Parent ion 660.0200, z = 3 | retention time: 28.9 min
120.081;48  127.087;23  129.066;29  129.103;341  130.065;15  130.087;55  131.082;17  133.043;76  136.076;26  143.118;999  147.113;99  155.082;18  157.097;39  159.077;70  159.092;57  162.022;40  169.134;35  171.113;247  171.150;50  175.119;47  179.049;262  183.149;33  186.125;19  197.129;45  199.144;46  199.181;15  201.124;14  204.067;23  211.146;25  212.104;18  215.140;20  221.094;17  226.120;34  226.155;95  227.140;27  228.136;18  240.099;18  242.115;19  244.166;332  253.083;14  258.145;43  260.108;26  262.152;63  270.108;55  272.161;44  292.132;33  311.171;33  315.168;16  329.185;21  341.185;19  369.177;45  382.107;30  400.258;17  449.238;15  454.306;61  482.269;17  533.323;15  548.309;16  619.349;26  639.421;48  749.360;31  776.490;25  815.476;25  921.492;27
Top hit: GITGVEDKESWHGKPLPK (highly likely)
Modifications: none; Theoretical neutral mass: 1977.0320 Da; Precursor error: +3.1 ppm; Explained intensity: 66%; Bonds covered: 7 of 17; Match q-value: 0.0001; Source protein: Transketolase (TKT, P29401); Position in protein: 247-264; Precursor neutral mass: 1977.038 Da
Matched peaks: y1 147.113, y2 244.166, y4 454.306, y6 639.421, b2 171.113, b3 272.161, b4 329.185, y1-H2O 129.103, y1-NH3 130.087, y2-H2O 226.155, y2-NH3 227.140, b4-H2O 311.171, a2 143.118, int TG-CO 131.082, int GV 157.097, int TG 159.077, int PL-CO 183.149, int GK 186.125, int IT-H2O 197.129, int PL 211.146, int IT 215.140, int KE 258.145, immonium W 159.092

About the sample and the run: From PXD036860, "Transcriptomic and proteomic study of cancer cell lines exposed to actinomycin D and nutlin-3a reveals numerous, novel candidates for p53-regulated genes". Biological source: Homo sapiens. The study searches for new candidate p53-regulated genes using cancer cell lines exposed to p53-activating agents. For proteomics, A549 cells were left untreated or treated with actinomycin D plus nutlin-3a, and both cell lysates and conditioned serum-free medium (secretome) were analysed by label-free LC-MS/MS in triplicate. Cell lysates (NP-40 buffer) or concentrated serum-free medium; TCA/acetone precipitation, RapiGest, reduction/alkylation, Trypsin/LysC digestion, C18 StageTip cleanup; label-free nano-LC-MS/MS on Q Exactive. Conditions of this sample: strain: A549; time: 48 h; medium: DMEM + 10% FBS 24 h, then serum-free DMEM 24 h. Digest: trypsin. Note that the data were acquired on Q Exactive with HCD fragmentation.